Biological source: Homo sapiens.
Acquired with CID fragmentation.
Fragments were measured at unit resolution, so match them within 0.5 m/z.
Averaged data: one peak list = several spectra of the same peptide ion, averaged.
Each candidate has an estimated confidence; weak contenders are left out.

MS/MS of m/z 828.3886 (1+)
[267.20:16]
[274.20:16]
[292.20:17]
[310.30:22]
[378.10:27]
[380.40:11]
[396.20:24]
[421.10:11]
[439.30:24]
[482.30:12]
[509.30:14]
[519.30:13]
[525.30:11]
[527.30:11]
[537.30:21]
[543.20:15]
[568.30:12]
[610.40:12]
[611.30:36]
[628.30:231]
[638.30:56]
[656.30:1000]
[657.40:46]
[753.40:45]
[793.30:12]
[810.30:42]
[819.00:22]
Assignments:
| m/z | ion |
|---|---|
| 439.30 | y4 |
| 656.30 | b5 |
| 753.40 | b6 +P |
| 638.30 | b5-H2O |
| 628.30 | a5 |
| 657.40 | b5 iso1 |
Top hit: FLEEHPG, probability 99%
Formula: C38H53N9O12
Share of listed intensity explained: 79%
From protein: Cytochrome b5 (CYB5A, P00167)
Organism: Homo sapiens